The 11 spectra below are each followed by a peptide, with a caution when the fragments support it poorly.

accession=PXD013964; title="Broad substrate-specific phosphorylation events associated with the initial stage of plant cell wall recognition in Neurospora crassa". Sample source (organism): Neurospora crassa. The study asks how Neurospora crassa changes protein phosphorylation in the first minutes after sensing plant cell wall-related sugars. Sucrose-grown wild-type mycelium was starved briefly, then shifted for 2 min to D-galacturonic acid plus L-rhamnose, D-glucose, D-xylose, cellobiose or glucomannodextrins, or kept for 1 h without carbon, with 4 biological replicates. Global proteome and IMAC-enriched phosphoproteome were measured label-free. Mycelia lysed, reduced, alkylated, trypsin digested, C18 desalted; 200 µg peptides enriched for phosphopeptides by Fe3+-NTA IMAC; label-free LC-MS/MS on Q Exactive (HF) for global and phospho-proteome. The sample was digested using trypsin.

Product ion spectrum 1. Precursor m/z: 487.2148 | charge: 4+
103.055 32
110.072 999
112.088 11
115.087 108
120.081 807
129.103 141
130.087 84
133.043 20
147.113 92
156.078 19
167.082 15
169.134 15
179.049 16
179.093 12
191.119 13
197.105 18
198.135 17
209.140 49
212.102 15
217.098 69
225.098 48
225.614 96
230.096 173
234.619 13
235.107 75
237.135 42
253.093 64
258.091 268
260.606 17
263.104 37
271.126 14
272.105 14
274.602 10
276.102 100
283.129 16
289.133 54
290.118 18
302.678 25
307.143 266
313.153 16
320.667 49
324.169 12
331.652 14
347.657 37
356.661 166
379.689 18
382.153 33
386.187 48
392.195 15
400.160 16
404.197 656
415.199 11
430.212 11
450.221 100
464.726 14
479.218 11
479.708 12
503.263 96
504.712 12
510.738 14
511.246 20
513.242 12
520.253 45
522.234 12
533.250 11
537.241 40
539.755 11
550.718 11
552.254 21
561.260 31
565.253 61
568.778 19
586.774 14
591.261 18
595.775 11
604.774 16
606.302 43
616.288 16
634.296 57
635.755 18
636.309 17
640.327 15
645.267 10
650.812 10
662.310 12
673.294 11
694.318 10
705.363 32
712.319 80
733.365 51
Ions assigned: 110.072 (imm H) | 112.088 (imm R-17) | 120.081 (imm F) | 129.103 (y1-18) | 130.087 (y1-17) | 133.043 (imm C(cam)) | 147.113 (y1) | 197.105 (internal-HS-28) | 209.140 (internal-HV-28) | 212.102 (internal-PN) | 225.098 (internal-HS) | 230.096 (internal-PC[Carbamidomethyl]-28) | 235.107 (a2) | 237.135 (internal-HV) | 253.093 (internal-DH) | 258.091 (internal-PC[Carbamidomethyl]) | 263.104 (b2) | 289.133 (y2-18) | 290.118 (y2-17) | 307.143 (y2) | 313.153 (internal-PNT) | 320.667 (y5(2+)) | 324.169 (internal-SHV) | 356.661 (b6-98(2+)) | 382.153 (b3-18) | 386.187 (y3-18) | 400.160 (b3) | 404.197 (y3) | 503.263 (y4) | 510.738 (b9-98(2+)) | 511.246 (y9-18(2+)) | 520.253 (y9(2+)) | 537.241 (internal-PNTSH) | 550.718 (b9-18(2+)) | 561.260 (b10-98(2+)) | 568.778 (y10(2+)) | 604.774 (b11-98(2+)) | 634.296 (internal-PPNTSH) | 636.309 (internal-PNTSHV) | 640.327 (y5) | 673.294 (b12-98(2+)) | 712.319 (b6-98)
Ranking:
1. FDHSRS[Phospho]PPNTSHVPC[Carbamidomethyl]K | 80%
2. FDHS[Phospho]RSPPNTSHVPC[Carbamidomethyl]K | 20%
These differ only in where the modification sits.
Precursor neutral mass: 1944.830 Da

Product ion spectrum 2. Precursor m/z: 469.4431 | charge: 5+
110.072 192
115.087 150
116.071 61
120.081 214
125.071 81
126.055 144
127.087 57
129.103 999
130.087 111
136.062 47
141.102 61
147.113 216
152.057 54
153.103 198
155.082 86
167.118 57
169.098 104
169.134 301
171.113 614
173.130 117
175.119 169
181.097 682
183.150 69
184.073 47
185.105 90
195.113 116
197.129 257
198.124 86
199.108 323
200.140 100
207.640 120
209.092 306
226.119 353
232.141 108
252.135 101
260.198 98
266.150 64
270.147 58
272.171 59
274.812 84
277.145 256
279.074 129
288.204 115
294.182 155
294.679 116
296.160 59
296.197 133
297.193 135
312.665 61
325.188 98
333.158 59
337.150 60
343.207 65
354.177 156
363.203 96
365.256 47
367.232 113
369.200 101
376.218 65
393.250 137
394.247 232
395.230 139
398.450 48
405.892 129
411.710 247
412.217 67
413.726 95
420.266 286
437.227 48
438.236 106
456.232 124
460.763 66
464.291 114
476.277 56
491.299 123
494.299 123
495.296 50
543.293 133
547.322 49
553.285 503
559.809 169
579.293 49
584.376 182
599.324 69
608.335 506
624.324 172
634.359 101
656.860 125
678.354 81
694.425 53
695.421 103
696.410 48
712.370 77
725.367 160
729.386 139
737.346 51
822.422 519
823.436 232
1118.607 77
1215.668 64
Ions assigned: 110.072 (imm H) | 141.102 (internal-PA-28) | 167.118 (internal-PP-28) | 169.098 (internal-PA) | 169.134 (internal-PV-28) | 171.113 (a2) | 175.119 (y1) | 181.097 (b2-18) | 185.105 (y3(2+)) | 195.113 (internal-PP) | 197.129 (internal-PV) | 199.108 (b2) | 200.140 (internal-AK) | 232.141 (y2) | 252.135 (internal-PTA-18) | 266.150 (internal-PPA) | 270.147 (internal-PTA) | 274.812 (y8(3+)) | 277.145 (y5(2+)) | 279.074 (internal-T[Phospho]P) | 294.182 (internal-PPV) | 296.160 (b3) | 296.197 (internal-PVV) | 297.193 (internal-PAK) | 312.665 (y6(2+)) | 363.203 (internal-PPPA) | 367.232 (a4) | 369.200 (y3) | 393.250 (internal-PPVV) | 394.247 (internal-PPAK) | 395.230 (b4) | 405.892 (y12(3+)) | 456.232 (y4) | 464.291 (internal-PPVVA) | 491.299 (internal-PPPAK) | 494.299 (b5) | 495.296 (internal-PAKPT) | 547.322 (b6-18) | 553.285 (y5) | 559.809 (y11(2+)) | 599.324 (y12-18(2+)) | 608.335 (y12(2+)) | 624.324 (y6) | 634.359 (b7-18) | 656.860 (y13(2+)) | 725.367 (y7) | 822.422 (y8) | 1118.607 (y11) | 1215.668 (y12)
Ranking:
1. TPPVVAST[Phospho]PTPPPAKPTAPSHGR | 50%
2. TPPVVAS[Phospho]TPTPPPAKPTAPSHGR | 25%
3. TPPVVASTPT[Phospho]PPPAKPTAPSHGR | 25%
These differ only in where the modification sits.
Precursor neutral mass: 2342.179 Da

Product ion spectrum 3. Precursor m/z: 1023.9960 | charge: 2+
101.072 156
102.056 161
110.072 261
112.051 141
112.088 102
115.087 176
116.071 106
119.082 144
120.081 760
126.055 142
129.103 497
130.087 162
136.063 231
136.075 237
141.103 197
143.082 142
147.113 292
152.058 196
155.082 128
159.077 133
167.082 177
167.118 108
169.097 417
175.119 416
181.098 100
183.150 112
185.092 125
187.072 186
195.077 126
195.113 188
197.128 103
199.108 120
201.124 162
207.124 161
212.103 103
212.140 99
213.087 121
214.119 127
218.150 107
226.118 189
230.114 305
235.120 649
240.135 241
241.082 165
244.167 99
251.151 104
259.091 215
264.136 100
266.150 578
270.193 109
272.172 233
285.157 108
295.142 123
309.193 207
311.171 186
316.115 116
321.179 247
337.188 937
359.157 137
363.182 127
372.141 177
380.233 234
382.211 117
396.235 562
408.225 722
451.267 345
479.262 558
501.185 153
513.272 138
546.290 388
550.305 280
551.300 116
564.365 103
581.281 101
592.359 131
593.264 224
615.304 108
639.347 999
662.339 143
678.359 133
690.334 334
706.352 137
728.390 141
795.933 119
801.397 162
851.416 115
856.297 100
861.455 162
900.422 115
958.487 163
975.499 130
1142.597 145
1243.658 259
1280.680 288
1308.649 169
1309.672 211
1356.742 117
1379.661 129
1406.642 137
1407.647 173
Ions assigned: 101.072 (imm Q) | 102.056 (imm E) | 110.072 (imm H) | 129.103 (y1-18) | 130.087 (y1-17) | 147.113 (y1) | 212.103 (b2-18) | 213.087 (b2-17) | 230.114 (b2) | 321.179 (y3) | 359.157 (b3) | 546.290 (y5) | 593.264 (b5) | 678.359 (a6) | 706.352 (b6) | 728.390 (y7-98) | 795.933 (y15-98(2+)) | 958.487 (y9-98) | 1142.597 (y11-98) | 1243.658 (y12-98) | 1356.742 (y13-98)
Ranking:
1. TQEPHITAITELS[Phospho]PQSSK | 85%
Precursor mass error: +5.1 ppm
Precursor neutral mass: 2045.977 Da

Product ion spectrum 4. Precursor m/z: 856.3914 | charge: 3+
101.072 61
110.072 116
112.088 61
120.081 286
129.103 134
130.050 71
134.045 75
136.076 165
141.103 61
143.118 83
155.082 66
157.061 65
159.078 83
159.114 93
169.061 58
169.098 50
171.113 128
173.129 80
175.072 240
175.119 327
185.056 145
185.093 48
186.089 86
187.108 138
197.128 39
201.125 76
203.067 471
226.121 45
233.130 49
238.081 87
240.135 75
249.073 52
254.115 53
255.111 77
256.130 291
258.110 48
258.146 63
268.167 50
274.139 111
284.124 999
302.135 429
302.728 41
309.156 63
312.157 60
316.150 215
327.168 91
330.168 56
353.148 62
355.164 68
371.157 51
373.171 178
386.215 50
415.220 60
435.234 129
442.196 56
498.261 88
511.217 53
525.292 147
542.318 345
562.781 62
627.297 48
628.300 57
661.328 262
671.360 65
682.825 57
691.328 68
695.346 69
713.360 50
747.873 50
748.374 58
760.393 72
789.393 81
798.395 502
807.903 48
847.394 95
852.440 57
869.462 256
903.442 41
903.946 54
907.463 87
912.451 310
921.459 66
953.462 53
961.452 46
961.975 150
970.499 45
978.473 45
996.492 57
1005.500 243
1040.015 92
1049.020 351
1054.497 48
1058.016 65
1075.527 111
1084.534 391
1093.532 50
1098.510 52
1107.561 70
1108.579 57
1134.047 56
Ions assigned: 101.072 (imm Q) | 112.088 (imm R-17) | 143.118 (internal-VA-28) | 159.078 (internal-AS) | 159.114 (internal-SV-28) | 169.098 (internal-SV-18) | 171.113 (internal-VA) | 175.072 (a2) | 175.119 (y1) | 185.056 (b2-18) | 187.108 (internal-SV) | 203.067 (b2) | 240.135 (internal-SVA-18) | 258.110 (internal-QE) | 258.146 (internal-SVA) | 274.139 (a3) | 284.124 (b3-18) | 302.135 (b3) | 312.157 (internal-LDT-18) | 330.168 (internal-LDT) | 355.164 (b4-18) | 373.171 (b4) | 415.220 (internal-SVLD) | 435.234 (y7(2+)) | 442.196 (b5-18) | 498.261 (y9-98(2+)) | 525.292 (y4-17) | 542.318 (y4) | 562.781 (y10-98(2+)) | 627.297 (y11-98(2+)) | 628.300 (b7-18) | 671.360 (y5) | 691.328 (y12-98(2+)) | 695.346 (internal-PTEPNR) | 747.873 (y13-98(2+)) | 748.374 (y13-98(2+) M+1) | 798.395 (y14-98(2+)) | 847.394 (y14(2+)) | 852.440 (y7-17) | 869.462 (y7) | 912.451 (y16-98(2+)) | 961.452 (y16(2+)) | 961.975 (y17-98(2+)) | 1005.500 (y18-98(2+)) | 1049.020 (y19-98(2+)) | 1054.497 (y18(2+)) | 1084.534 (y20-98(2+))
Ranking:
1. DSVASSVLDTLQEEGS[Phospho]PTEPNRR | 99%
Precursor mass error: -1.0 ppm
Precursor neutral mass: 2566.152 Da

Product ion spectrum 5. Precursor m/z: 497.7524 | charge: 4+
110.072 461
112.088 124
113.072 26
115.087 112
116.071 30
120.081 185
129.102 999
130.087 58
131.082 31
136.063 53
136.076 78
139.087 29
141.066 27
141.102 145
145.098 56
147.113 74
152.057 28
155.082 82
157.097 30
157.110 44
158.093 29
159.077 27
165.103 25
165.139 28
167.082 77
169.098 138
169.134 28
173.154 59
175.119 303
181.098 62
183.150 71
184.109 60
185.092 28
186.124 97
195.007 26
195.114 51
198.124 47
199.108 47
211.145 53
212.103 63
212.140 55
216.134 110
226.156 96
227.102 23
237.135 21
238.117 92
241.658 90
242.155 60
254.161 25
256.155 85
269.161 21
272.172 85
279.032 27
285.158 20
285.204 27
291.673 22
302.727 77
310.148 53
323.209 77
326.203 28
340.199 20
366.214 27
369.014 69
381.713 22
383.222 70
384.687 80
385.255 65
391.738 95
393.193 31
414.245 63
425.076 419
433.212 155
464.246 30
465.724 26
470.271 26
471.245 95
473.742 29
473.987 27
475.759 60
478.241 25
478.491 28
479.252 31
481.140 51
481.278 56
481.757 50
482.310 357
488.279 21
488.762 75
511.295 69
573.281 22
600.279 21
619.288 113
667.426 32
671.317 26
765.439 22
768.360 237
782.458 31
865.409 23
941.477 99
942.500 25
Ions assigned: 112.088 (imm R-17) | 157.110 (y1-18) | 158.093 (y1-17) | 175.119 (y1) | 241.658 (y4(2+)) | 256.155 (b4(2+)) | 285.204 (b2) | 340.199 (b6(2+)) | 381.713 (b7-98(2+)) | 383.222 (y7-17(2+)) | 385.255 (y3) | 414.245 (b3) | 482.310 (y4) | 511.295 (b4) | 667.426 (y6) | 782.458 (y7)
Ranking:
1. RKEPPAT[Phospho]ASSTDGKPPLR | 60%
2. RKEPPATAS[Phospho]STDGKPPLR | 20%
3. RKEPPATASS[Phospho]TDGKPPLR | 10%
These differ only in where the modification sits.
Precursor neutral mass: 1986.980 Da

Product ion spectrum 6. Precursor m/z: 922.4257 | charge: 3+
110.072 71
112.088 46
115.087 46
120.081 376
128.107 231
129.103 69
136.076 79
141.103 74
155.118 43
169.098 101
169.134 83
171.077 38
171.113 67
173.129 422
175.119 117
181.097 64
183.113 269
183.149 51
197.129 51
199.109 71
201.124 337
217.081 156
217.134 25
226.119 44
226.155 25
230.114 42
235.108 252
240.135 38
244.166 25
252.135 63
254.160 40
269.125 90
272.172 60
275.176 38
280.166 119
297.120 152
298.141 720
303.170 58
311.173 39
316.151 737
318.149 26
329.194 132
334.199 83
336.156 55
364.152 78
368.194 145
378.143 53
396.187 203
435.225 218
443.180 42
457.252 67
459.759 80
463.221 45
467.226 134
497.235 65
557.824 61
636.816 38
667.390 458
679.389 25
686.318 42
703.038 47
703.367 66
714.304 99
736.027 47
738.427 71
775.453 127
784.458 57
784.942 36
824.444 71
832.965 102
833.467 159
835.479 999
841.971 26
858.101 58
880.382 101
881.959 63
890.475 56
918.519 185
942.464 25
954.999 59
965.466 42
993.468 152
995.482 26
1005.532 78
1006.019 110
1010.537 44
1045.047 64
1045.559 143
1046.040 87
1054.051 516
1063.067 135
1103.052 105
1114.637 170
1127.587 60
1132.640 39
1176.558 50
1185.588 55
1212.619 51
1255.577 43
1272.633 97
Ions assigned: 112.088 (imm R-17) | 120.081 (imm F) | 141.103 (internal-PA-28) | 169.098 (internal-PA) | 169.134 (internal-PV-28) | 171.113 (internal-PT-28) | 173.129 (a2) | 175.119 (y1) | 181.097 (internal-PT-18) | 183.113 (b2-18) | 197.129 (internal-PV) | 199.109 (internal-PT) | 201.124 (b2) | 217.081 (internal-TD) | 254.160 (y2-18) | 272.172 (y2) | 298.141 (b3-18) | 316.151 (b3) | 329.194 (y3) | 334.199 (y6(2+)) | 364.152 (internal-TDF) | 378.143 (internal-PS[Phospho]L) | 435.225 (a4) | 443.180 (internal-PTED) | 457.252 (y4) | 459.759 (y9-98(2+)) | 463.221 (b4) | 557.824 (y11-98(2+)) | 667.390 (y6) | 714.304 (internal-PTEDDR) | 738.427 (y7) | 824.444 (y15-98(2+)) | 835.479 (y8) | 881.959 (y16-98(2+)) | 918.519 (y9-98) | 1114.637 (y11-98) | 1212.619 (y11)
Ranking:
1. VTDFPTEDDRPS[Phospho]LPVT[Phospho]PAPIQGPR | 75%
2. VTDFPT[Phospho]EDDRPSLPVT[Phospho]PAPIQGPR | 20%
These differ only in where the modification sits.
Precursor neutral mass: 2764.255 Da

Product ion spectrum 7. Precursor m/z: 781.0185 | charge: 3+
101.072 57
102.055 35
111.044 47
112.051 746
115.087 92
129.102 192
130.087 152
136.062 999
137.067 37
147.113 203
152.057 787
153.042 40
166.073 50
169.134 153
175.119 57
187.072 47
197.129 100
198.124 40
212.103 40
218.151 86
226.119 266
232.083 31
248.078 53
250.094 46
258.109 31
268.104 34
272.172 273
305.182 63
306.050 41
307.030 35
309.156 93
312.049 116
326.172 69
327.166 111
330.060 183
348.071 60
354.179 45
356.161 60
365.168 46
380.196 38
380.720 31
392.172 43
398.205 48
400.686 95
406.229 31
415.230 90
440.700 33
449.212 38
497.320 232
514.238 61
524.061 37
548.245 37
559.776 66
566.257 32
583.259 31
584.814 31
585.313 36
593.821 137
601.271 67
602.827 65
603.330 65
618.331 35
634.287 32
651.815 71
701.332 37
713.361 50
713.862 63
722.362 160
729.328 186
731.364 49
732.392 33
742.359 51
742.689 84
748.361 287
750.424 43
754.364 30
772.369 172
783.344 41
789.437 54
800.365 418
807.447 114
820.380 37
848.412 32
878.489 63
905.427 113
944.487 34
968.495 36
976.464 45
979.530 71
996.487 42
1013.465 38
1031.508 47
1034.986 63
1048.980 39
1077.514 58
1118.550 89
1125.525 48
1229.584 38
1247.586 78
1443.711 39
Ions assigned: 101.072 (imm Q) | 102.055 (imm E) | 129.102 (y1-18) | 130.087 (y1-17) | 147.113 (y1) | 218.151 (y2) | 305.182 (y3) | 326.172 (internal-PVE) | 356.161 (b6-18(2+)) | 365.168 (b6(2+)) | 380.720 (y7(2+)) | 392.172 (b7-17(2+)) | 400.686 (b7(2+)) | 406.229 (y4) | 415.230 (y8-98(2+)) | 440.700 (b8-17(2+)) | 449.212 (b8(2+)) | 514.238 (b4) | 559.776 (y11-98(2+)) | 583.259 (b5-18) | 601.271 (b5) | 701.332 (a6) | 722.362 (y14-98(2+)) | 729.328 (b6) | 748.361 (precursor-98(3+)) | 772.369 (a7) | 783.344 (b7-17) | 800.365 (b7) | 820.380 (b15-98(2+)) | 944.487 (y9-98) | 968.495 (a9) | 996.487 (b9) | 1013.465 (b19-98(2+)) | 1031.508 (y10-98) | 1048.980 (b20-98(2+)) | 1118.550 (y11-98) | 1125.525 (b10) | 1247.586 (y12-98) | 1443.711 (y14-98)
Ranking:
1. NRNESQAPVESSDS[Phospho]RPTTSAK | 90%
Precursor mass error: -0.3 ppm
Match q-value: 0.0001
Precursor neutral mass: 2340.034 Da

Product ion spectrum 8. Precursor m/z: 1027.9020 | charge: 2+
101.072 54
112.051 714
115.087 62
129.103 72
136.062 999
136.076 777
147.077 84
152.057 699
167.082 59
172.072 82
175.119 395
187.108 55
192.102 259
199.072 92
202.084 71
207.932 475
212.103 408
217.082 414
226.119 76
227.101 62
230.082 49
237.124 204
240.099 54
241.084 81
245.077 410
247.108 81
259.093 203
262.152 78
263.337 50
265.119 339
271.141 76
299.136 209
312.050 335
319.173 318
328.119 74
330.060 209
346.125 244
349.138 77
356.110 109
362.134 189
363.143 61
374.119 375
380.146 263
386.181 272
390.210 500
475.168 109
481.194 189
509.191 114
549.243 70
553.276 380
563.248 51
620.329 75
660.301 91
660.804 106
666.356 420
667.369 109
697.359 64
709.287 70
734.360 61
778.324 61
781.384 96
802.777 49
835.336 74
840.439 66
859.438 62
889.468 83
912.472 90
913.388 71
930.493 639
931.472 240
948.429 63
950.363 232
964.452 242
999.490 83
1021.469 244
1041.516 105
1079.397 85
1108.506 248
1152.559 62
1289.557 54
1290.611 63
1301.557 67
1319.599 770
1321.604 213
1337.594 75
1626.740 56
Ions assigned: 136.076 (imm Y) | 172.072 (internal-GGG) | 175.119 (y1) | 202.084 (internal-SGG) | 237.124 (a2) | 247.108 (b2-18) | 262.152 (y2) | 265.119 (b2) | 299.136 (internal-PNS) | 319.173 (y3) | 346.125 (internal-TDE) | 356.110 (internal-DEE-18) | 362.134 (b3-18) | 374.119 (internal-DEE) | 380.146 (b3) | 390.210 (y4) | 475.168 (internal-TDEE) | 481.194 (a4) | 509.191 (b4) | 553.276 (y5) | 660.301 (y14-98(2+)) | 660.804 (y14-98(2+) M+1) | 666.356 (y6) | 709.287 (y14(2+)) | 781.384 (y7) | 964.452 (y10-98) | 1021.469 (y11-98) | 1108.506 (y12-98) | 1319.599 (y14-98)
Ranking:
1. YTDEEPNSGGGS[Phospho]DLYAGSR | 98%
Precursor mass error: -0.4 ppm
Precursor neutral mass: 2053.789 Da

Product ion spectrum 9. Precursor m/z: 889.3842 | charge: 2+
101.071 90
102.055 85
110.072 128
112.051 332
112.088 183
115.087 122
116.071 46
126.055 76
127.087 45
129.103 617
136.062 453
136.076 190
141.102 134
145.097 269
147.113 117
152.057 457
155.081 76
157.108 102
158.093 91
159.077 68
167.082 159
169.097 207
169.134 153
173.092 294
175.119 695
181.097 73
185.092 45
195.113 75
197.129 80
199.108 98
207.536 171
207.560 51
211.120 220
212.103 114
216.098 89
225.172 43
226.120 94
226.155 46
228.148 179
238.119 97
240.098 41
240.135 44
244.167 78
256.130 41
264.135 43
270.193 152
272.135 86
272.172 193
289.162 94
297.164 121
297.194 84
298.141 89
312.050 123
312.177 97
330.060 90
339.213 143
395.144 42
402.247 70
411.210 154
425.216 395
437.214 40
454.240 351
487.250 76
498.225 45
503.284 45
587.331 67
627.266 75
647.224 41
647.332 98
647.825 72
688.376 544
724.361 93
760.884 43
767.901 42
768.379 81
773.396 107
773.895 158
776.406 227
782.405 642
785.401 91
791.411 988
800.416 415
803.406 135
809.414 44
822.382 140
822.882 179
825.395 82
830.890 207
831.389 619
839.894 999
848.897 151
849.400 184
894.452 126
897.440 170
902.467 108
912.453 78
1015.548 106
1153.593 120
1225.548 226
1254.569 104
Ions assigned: 112.088 (imm R-17) | 157.108 (y1-18) | 158.093 (y1-17) | 175.119 (y1) | 211.120 (b2-17) | 228.148 (b2) | 272.135 (y2-17) | 289.162 (y2) | 297.164 (b3-98) | 395.144 (b3) | 402.247 (y3) | 411.210 (b4-98) | 587.331 (y6) | 688.376 (y7) | 785.401 (y8-18) | 803.406 (y8) | 902.467 (y9) | 1015.548 (y10)
Ranking:
1. ARS[Phospho]NSS[Phospho]LVDTGGAINR | 65%
2. ARS[Phospho]NS[Phospho]SLVDTGGAINR | 30%
These differ only in where the modification sits.
Precursor neutral mass: 1776.754 Da

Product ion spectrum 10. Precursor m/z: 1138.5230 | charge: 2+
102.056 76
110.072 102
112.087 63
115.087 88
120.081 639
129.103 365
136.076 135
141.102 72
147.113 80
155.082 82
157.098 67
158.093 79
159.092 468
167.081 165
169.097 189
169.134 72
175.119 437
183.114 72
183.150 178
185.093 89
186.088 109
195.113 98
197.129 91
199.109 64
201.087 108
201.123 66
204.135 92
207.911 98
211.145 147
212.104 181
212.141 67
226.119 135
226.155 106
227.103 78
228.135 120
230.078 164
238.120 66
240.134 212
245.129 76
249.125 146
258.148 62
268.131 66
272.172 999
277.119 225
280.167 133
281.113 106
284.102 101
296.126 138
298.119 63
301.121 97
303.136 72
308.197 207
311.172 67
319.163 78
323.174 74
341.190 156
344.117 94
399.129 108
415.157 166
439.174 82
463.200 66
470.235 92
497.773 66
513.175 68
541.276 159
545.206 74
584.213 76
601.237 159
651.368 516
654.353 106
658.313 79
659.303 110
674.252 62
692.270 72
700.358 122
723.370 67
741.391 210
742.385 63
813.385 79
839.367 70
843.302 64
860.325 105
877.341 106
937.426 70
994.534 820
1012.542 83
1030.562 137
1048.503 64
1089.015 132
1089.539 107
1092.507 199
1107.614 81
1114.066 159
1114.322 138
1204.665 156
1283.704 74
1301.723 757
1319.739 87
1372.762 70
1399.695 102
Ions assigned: 102.056 (imm E) | 112.087 (imm R-17) | 120.081 (imm F) | 129.103 (internal-GV-28) | 141.102 (internal-AP-28) | 155.082 (internal-PG) | 157.098 (internal-GV) | 158.093 (y1-17) | 159.092 (imm W) | 169.097 (internal-AP) | 175.119 (y1) | 183.114 (internal-SL-18) | 183.150 (internal-PL-28) | 186.088 (internal-NA) | 195.113 (internal-PP) | 201.087 (internal-AE) | 201.123 (internal-SL) | 211.145 (internal-PL) | 230.078 (internal-ND) | 249.125 (a2) | 272.172 (y2) | 277.119 (b2) | 308.197 (internal-PPL) | 341.190 (y3-98) | 415.157 (internal-NDNA) | 439.174 (y3) | 463.200 (b3) | 470.235 (y4-98) | 497.773 (y10-98(2+)) | 541.276 (y5-98) | 651.368 (y13-98(2+)) | 654.353 (y6-98) | 674.252 (b5-18) | 692.270 (b5) | 700.358 (y13(2+)) | 741.391 (y7-98) | 839.367 (y7) | 860.325 (b7-17) | 877.341 (b7) | 994.534 (y10-98) | 1089.539 (precursor-98(2+)) | 1092.507 (y10) | 1107.614 (y11-98) | 1204.665 (y12-98) | 1301.723 (y13-98) | 1372.762 (y14-98) | 1399.695 (y13)
Ranking:
1. FEWNDNAPPLPGVSLAES[Phospho]PR | 99%
Precursor mass error: +0.2 ppm
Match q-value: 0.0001
Precursor neutral mass: 2275.031 Da

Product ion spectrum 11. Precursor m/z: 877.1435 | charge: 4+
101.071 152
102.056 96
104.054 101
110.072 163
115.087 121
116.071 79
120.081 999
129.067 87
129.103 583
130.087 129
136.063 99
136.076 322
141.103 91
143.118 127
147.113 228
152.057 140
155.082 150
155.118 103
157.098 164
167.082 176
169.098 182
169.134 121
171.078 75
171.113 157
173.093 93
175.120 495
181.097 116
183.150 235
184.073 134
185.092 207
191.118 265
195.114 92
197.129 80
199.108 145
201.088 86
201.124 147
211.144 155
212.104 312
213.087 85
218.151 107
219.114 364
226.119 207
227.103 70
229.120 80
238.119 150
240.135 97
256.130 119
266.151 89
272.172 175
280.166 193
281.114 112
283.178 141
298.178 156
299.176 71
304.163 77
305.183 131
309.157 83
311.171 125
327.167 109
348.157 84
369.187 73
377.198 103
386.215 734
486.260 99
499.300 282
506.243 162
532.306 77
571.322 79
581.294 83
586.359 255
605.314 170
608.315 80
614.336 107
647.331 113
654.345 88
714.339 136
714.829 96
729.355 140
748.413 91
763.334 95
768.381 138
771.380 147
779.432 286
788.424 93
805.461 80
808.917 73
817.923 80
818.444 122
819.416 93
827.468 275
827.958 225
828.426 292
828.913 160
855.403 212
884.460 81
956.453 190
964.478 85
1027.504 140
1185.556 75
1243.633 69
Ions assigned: 101.071 (imm Q) | 102.056 (imm E) | 104.054 (imm M) | 136.076 (imm Y) | 175.120 (y1) | 201.124 (a2) | 229.120 (b2) | 309.157 (b5(2+)) | 377.198 (y3) | 486.260 (b4) | 506.243 (y4) | 605.314 (y5) | 768.381 (y6) | 855.403 (y7) | 956.453 (y8) | 1027.504 (y9) | 1185.556 (y11)
Ranking:
1. IDKEMGNADGNLSKEPQSAGT[Phospho]PSAATSYVEAMR | 50%
2. IDKEMGNADGNLS[Phospho]KEPQSAGTPSAATSYVEAMR | 20%
3. IDKEMGNADGNLSKEPQS[Phospho]AGTPSAATSYVEAMR | 15%
These differ only in where the modification sits.
Precursor neutral mass: 3504.545 Da